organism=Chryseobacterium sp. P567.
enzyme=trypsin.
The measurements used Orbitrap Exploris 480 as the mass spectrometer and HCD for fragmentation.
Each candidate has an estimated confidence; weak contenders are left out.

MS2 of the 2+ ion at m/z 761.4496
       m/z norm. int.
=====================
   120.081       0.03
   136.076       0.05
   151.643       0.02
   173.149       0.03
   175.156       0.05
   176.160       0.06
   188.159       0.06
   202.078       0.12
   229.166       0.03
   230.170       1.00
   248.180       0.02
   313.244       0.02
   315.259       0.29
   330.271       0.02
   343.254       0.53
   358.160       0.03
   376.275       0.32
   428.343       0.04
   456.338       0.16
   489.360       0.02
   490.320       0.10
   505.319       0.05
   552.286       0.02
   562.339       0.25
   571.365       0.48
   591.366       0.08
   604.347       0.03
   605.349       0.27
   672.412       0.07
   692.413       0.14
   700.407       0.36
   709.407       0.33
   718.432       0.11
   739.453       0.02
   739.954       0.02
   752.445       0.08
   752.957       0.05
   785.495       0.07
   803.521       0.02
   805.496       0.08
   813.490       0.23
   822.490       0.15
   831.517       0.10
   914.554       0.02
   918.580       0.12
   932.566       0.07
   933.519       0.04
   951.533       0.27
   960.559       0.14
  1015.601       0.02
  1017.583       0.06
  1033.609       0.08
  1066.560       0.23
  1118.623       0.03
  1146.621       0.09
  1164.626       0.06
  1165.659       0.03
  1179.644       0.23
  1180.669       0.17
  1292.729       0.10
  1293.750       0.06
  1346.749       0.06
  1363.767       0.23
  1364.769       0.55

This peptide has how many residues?
Peptide length = 9 residues.

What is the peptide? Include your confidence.
[TMT6plex]-LIDEIFGEK[TMT6plex] [secure]

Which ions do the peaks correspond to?
m/z 230.170: cleaved tag
m/z 343.254: b1
m/z 571.365: b3
m/z 700.407: b4
m/z 709.407: y4
m/z 376.275: y1
m/z 315.259: a1
m/z 951.533: y6
m/z 562.339: y3
m/z 1179.644: y8
m/z 813.490: b5
m/z 1066.560: y7
m/z 456.338: b2
m/z 822.490: y5
m/z 960.559: b6
m/z 1146.621: b8
m/z 752.445: p-H2O²⁺
m/z 672.412: a4
m/z 932.566: a6
m/z 785.495: a5
m/z 1017.583: b7
m/z 505.319: y2
m/z 428.343: a2
m/z 933.519: y6-H2O
m/z 120.081: Imm-F
m/z 1118.623: a8
m/z 358.160: int. IDE

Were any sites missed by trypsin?
Missed sites: 0.

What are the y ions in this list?
y1, y2, y3, y4, y5, y6, y7 and y8.

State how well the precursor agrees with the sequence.
Calculation gives m/z 761.4501, hence an error of -0.6 ppm.

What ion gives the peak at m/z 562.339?
The ion at m/z 562.339 is y3, corresponding to the last 3 residues (GEK), charge 1+.